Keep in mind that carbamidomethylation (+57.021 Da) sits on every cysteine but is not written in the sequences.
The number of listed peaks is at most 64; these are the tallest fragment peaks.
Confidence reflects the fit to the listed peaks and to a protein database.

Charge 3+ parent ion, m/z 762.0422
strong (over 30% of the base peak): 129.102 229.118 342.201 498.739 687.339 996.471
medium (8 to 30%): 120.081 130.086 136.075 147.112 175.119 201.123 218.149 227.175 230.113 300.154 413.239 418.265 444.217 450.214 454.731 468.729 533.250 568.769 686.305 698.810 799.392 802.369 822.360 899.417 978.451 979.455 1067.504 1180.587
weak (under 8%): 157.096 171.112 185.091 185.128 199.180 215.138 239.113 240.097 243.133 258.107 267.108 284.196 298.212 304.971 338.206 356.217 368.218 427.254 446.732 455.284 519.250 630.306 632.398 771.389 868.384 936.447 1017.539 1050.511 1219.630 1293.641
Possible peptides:
* EDDRVAIHEAMEQQTISIAK: 99%
Explained intensity: 28%
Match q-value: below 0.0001
Protein: DNA replication licensing factor MCM5 (Mcm5, P49718)
Location: 452-471
Organism: Mus musculus
Residues whose order the peaks leave open: E1-A6, M11-E12, T15-I16, S17-I18
Fragment matches:
129.102: y1-H2O
799.392: b7
147.112: y1
568.769: b10^2
201.123: y2-NH3
533.250: b9^2
130.086: y1-NH3
218.149: y2
468.729: b8^2
418.265: y4
686.305: b6
698.810: b12^2
936.447: b8
284.196: int VAI
868.384: b15-H2O^2
1219.630: y11
632.398: y6

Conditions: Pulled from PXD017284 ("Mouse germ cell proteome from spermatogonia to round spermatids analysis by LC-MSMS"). The sample under study is from Mus musculus. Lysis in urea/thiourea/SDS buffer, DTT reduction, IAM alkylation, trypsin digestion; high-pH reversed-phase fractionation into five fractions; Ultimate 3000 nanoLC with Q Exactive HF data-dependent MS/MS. Conditions of this sample: material: male germ cells; fraction: fraction 1. The peptides come from proteins digested with trypsin. Instrument = Q Exactive HF; fragmentation = HCD.